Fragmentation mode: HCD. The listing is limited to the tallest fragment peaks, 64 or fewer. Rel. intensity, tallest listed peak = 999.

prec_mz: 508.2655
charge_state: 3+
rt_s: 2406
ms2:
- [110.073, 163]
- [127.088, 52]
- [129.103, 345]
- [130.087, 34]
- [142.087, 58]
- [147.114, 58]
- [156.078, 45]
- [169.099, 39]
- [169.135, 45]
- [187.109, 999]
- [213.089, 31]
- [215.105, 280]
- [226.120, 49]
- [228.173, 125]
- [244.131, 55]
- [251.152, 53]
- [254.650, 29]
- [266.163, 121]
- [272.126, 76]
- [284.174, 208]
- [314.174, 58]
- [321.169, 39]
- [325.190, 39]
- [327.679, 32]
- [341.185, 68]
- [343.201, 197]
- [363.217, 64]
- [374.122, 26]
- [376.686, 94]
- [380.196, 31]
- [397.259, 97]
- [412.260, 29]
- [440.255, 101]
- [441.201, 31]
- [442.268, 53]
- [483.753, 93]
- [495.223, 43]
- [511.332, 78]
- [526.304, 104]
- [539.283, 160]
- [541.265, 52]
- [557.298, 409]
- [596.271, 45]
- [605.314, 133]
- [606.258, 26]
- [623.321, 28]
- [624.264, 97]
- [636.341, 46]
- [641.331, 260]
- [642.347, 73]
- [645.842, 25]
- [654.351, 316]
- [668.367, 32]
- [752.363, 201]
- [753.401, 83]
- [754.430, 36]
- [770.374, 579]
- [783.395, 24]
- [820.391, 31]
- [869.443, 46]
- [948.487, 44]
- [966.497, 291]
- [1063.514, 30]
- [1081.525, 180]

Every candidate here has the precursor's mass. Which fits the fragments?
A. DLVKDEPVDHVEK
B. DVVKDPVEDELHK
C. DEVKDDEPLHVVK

(B)

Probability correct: 0.99
Fragment annotation:
imm H 110.073
y(1)-H2O 129.103
y(1)-NH3 130.087
y(1) 147.114
a(2) 187.109
int(DP) 213.089
b(2) 215.105
int(VK) 228.173
int(KD) 244.131
int(LH) 251.152
y(4)-H2O²⁺ 254.650
y(2)-H2O 266.163
y(2) 284.174
b(3) 314.174
y(5)²⁺ 321.169
b(6)²⁺ 327.679
int(KDP) 341.185
int(VKD) 343.201
int(EDE) 374.122
y(6)-H2O²⁺ 376.686
int(ELH) 380.196
y(3) 397.259
int(VKDP) 440.255
int(DPVE) 441.201
b(4) 442.268
y(8)²⁺ 483.753
int(DELH) 495.223
y(4) 526.304
b(5)-H2O 539.283
y(9)²⁺ 541.265
b(5) 557.298
y(10)²⁺ 605.314
y(5)-H2O 623.321
b(6)-H2O 636.341
y(5) 641.331
y(11)-H2O²⁺ 645.842
b(6) 654.351
y(6)-H2O 752.363
y(6) 770.374
y(7) 869.443
y(8)-H2O 948.487
y(8) 966.497
y(9)-H2O 1063.514
y(9) 1081.525